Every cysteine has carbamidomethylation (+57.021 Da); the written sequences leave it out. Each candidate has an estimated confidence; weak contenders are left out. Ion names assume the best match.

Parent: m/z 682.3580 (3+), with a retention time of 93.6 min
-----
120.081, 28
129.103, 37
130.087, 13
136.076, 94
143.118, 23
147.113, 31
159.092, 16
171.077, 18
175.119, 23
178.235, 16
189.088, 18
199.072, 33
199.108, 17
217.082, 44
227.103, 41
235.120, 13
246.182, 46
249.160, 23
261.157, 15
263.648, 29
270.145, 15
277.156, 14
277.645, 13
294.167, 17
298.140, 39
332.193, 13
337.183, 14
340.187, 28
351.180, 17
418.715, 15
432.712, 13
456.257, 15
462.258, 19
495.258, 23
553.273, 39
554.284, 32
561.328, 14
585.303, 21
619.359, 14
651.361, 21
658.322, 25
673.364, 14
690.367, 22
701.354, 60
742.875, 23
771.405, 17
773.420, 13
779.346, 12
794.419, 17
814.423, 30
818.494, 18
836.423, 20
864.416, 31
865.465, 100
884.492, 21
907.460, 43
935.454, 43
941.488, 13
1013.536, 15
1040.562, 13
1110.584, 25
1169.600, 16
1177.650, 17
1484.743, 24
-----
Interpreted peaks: y1 +K (147.11), y2 +V (246.18), y4 +TD (462.26), y5 +V (561.33), y6 +E (690.37), y10 (1177.65), y13^2+ +PRD (773.42), y15^2+ +PS (865.47), b2 +DT (217.08), b13 (1484.74), b13^2+ (742.88), y1-H2O (129.10), y1-NH3 (130.09), b2-H2O (199.07), b3-H2O (298.14), a2 (189.09), internal-PSPRD (553.27), Imm-F (120.08)
Suggested sequence: DTVPSPRDLQFVEVTDVK [99%]
PTMs: none
Chemical formula: C90H145N23O31
Calculated monoisotopic mass: 2044.0477 Da
Explained intensity: 35%
Bond coverage: 9 of 17
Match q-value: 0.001
Protein match: Fibronectin (FN1, P02751)
Position in protein: 905-922
Species: Homo sapiens
Specificity: one end was not made by the enzyme
Stretches of unproven order: D1-T2, P4-S5, P6-D8, L9-V12, T15-D16

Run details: Source organism: Homo sapiens. The sample: material: nucleus pulposus; treatment: ex vivo explant culture with heavy arginine and lysine in hypoxia (1% oxygen); time: 7 days; medium: arginine- and lysine-free alpha-MEM with 10% dialysed FBS, Arg6 and Lys4. The enzyme used for digestion was trypsin. Setup: Orbitrap Fusion Lumos, HCD.